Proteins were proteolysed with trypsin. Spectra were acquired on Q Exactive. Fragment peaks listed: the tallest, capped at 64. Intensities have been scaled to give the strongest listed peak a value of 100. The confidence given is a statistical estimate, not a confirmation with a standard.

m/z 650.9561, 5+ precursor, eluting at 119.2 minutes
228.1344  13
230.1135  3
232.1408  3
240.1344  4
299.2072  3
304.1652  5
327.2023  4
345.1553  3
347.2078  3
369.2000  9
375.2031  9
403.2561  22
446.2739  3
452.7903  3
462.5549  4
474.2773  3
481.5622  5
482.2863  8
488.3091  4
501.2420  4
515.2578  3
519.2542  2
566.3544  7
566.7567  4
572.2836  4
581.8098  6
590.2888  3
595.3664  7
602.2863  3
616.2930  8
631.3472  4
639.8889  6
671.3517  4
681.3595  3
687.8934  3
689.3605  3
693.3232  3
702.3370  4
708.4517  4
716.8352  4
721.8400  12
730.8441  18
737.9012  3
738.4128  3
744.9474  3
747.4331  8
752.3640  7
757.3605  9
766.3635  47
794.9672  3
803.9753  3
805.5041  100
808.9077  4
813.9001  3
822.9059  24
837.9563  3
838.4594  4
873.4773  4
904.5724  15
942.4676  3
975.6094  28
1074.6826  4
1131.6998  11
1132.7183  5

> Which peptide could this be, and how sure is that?
MGADKHYLTDVATGALLGSAFGVAVPLLLHGR (confident)

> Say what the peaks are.
GVA internal (228.1344) | ATG internal (230.1135) | y(2) (232.1408) | FGV internal (304.1652) | GVAV internal (327.2023) | y(3) (369.2000) | AFGV internal (375.2031) | y(7) 2+ (403.2561) | y(8) 2+ (452.7903) | y(4) (482.2863) | y(9) 2+ (488.3091) | HYLT internal (515.2578) | y(11) 2+ (566.3544) | b(10) 2+ (566.7567) | y(5) (595.3664) | b(11) 2+ (616.2930) | y(12) 2+ (639.8889) | b(13)-H2O 2+ (693.3232) | b(13) 2+ (702.3370) | y(6) (708.4517) | b(14)-H2O 2+ (721.8400) | b(14) 2+ (730.8441) | y(15) 2+ (747.4331) | b(15)-H2O 2+ (757.3605) | b(15) 2+ (766.3635) | y(16)-H2O 2+ (794.9672) | y(16) 2+ (803.9753) | y(7) (805.5041) | b(16)-H2O 2+ (813.9001) | b(16) 2+ (822.9059) | y(8) (904.5724) | b(19)-H2O 2+ (942.4676) | y(9) (975.6094) | y(10) (1074.6826) | y(11) (1131.6998)

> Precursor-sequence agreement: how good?
Since the calculated m/z is 650.9539, the error works out to +3.3 ppm.

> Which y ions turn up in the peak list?
y2, y3, y4, y5, y6, y7, y8, y9, y10, y11, y12, y15 and y16.

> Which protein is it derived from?
PAP2 family protein (MXAN_2614, Q1D940), residues 241 to 272.

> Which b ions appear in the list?
b10, b11, b13, b14, b15 and b16.